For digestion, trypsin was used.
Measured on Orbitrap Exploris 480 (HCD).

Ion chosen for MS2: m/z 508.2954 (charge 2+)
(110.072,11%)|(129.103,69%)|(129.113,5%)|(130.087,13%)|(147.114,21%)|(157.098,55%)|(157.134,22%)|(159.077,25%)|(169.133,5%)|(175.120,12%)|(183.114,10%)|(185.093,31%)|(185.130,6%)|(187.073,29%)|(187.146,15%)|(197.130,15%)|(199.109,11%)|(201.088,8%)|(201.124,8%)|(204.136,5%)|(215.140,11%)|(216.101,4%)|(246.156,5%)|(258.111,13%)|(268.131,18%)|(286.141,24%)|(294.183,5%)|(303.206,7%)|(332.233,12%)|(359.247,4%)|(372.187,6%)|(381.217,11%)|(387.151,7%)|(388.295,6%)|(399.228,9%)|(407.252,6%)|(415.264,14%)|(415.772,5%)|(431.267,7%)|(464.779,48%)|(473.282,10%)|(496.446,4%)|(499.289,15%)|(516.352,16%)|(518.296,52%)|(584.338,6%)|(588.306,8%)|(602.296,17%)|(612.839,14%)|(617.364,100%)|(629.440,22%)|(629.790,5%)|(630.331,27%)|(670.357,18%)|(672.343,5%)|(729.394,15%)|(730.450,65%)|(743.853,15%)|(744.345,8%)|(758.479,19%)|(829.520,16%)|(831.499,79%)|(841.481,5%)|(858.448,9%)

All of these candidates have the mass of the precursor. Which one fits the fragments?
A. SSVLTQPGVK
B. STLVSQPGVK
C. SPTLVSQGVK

(C)

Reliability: 0.99
Fragment matches: y(1)-H2O at 129.103, y(1)-NH3 at 130.087, y(1) at 147.114, a(2) at 157.098, b(2) at 185.093, internal TL-CO at 187.146, internal TL-H2O at 197.130, internal PT at 199.109, internal TL at 215.140, internal SQ at 216.101, b(3)-H2O at 268.131, b(3) at 286.141, y(3) at 303.206, b(4)-H2O at 381.217, b(4) at 399.228, y(8)-H2O²⁺ at 407.252, y(4) at 431.267, y(9)²⁺ at 464.779, parent-H2O²⁺ at 499.289, y(5) at 518.296, y(6) at 617.364, y(7) at 730.450, y(8) at 831.499